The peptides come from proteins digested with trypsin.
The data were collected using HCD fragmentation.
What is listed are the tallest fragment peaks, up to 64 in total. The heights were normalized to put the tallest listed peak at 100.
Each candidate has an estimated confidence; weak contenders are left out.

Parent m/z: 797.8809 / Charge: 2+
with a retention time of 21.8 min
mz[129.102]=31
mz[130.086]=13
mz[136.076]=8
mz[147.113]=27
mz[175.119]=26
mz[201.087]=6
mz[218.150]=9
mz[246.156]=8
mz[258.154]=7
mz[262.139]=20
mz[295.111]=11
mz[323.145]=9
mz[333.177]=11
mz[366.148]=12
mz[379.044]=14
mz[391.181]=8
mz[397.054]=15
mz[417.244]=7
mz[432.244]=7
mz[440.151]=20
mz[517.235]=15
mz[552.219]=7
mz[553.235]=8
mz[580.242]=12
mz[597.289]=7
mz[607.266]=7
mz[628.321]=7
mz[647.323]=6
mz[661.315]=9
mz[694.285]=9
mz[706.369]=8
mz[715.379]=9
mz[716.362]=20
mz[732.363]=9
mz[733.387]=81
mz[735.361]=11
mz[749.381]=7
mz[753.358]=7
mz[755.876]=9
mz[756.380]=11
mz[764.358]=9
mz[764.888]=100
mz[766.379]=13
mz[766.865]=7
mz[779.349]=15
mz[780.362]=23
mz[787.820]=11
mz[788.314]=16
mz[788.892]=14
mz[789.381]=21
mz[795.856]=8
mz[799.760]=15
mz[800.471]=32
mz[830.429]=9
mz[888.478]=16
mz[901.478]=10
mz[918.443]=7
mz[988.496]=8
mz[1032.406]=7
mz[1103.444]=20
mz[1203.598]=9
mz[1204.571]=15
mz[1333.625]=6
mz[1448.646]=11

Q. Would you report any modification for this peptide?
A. No, there is none to report.

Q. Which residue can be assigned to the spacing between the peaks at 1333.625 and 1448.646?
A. Gap 115.021: aspartate (D), residue mass 115.027.

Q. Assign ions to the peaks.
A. 147.113 -> y1 +K, 262.139 -> y2 +D, 391.181 -> y3 +E, 607.266 -> y5 +SE, 694.285 -> y6 +S, 597.289 -> y11++, 517.235 -> b5, 830.429 -> b8 +LSI, 901.478 -> b9 +A, 988.496 -> b10 +S, 1204.571 -> b12 +SE, 1333.625 -> b13 +E, 1448.646 -> b14 +D, 129.102 -> y1-H2O, 130.086 -> y1-NH3, 788.892 -> precursor-H2O++, 789.381 -> precursor-NH3++

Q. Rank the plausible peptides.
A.
1. RASSDLSIASSEEDK	99%

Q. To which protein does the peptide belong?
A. STE20-like serine/threonine-protein kinase (SLK, Q9H2G2), residues 338 to 352.

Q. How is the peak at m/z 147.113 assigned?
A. That peak, m/z 147.113, is y1: the last residue (K), charge 1+.

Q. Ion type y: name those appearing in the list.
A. y1, y2, y3, y5, y6 and y11.

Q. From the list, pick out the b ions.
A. b5, b8, b9, b10, b12, b13 and b14.